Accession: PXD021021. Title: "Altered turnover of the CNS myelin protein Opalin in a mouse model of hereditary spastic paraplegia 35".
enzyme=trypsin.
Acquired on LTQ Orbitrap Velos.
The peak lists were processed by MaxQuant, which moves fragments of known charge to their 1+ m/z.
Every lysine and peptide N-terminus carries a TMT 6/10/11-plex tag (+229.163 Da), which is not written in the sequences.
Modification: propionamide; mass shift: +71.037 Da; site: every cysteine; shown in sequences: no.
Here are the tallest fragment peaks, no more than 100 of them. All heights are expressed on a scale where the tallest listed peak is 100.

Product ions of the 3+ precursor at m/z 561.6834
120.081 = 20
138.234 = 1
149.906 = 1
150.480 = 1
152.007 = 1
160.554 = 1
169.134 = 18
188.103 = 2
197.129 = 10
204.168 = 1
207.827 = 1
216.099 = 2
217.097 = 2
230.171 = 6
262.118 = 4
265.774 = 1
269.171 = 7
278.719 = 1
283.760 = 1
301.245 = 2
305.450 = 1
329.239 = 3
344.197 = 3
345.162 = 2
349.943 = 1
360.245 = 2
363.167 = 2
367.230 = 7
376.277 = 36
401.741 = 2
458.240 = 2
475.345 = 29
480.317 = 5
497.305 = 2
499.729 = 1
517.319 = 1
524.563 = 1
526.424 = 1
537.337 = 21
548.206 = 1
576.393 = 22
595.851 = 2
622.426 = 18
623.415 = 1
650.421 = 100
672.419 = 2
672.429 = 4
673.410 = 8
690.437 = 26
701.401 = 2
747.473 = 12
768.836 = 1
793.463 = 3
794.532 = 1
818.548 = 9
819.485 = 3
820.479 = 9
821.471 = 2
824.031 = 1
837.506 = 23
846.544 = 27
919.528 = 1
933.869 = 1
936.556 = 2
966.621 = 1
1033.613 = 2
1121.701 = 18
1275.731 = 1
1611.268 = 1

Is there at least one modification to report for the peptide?
Nope.

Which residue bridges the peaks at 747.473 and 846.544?
The gap equals 99.071 and corresponds to valine (V), which has a residue mass of 99.068.

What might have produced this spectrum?
HLGLPVFNTVK
Certainty: very high

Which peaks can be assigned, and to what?
376.277,y1+ +K
475.345,y2+ +V
576.393,y3+ +T
690.437,y4+ +N
837.506,y5+ +F
517.319,y7++ +PV
367.230,b1+ +H
480.317,b2+ +L
537.337,b3+ +G
269.171,b3++
650.421,b4+ +L
747.473,b5+ +P
846.544,b6+ +V
497.305,b7++ +F
672.419,y4-H2O+
673.410,y4-NH3+
820.479,y5-NH3+
595.851,b9-H2O++
622.426,a4+
818.548,a6+
169.134,internal PV-CO
188.103,internal NT-CO
197.129,internal PV
216.099,internal NT
262.118,internal FN
344.197,internal PVF
363.167,internal FNT
458.240,internal PVFN
120.081,imm F
230.171,tag ion